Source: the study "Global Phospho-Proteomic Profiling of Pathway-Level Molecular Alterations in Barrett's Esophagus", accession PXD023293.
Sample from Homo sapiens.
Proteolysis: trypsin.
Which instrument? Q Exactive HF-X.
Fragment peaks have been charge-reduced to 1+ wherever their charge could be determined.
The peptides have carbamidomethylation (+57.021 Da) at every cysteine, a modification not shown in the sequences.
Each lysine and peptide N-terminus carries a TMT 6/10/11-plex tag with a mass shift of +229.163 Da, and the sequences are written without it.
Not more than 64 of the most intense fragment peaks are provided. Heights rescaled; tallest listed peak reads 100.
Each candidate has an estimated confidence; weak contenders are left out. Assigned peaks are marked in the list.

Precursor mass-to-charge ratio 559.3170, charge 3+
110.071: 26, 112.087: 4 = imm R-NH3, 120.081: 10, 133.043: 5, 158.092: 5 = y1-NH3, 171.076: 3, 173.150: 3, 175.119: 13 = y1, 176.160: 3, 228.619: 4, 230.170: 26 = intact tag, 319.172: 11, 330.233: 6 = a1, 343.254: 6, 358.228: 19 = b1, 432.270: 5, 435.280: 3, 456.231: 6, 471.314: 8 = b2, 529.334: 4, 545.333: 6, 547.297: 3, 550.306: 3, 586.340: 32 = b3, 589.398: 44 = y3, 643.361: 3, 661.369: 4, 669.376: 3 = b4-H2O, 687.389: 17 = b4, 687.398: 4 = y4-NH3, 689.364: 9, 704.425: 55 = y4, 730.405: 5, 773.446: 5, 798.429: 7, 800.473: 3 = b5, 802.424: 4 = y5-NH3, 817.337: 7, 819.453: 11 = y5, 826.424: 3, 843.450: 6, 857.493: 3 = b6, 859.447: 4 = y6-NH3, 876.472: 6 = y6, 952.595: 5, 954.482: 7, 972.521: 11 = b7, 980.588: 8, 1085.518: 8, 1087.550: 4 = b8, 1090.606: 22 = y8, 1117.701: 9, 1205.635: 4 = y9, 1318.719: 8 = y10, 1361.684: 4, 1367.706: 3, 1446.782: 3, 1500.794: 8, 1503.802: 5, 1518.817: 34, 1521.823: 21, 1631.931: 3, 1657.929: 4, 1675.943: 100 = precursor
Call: QLDTLGN(deam)DKGR
Match probability: 99%
Not ruled out: n/a
Modified residues: deamidation on N7
Precursor mass error: -0.9 ppm
Share of listed intensity explained: 60%
Backbone bonds with an ion: 9 of 10
From protein: Keratin, type II cytoskeletal 4 (KRT4, P19013)
Position in protein: 198-208
Taxon: Homo sapiens
Neutral mass: 1674.929 Da
Stretches of unproven order: K9-G10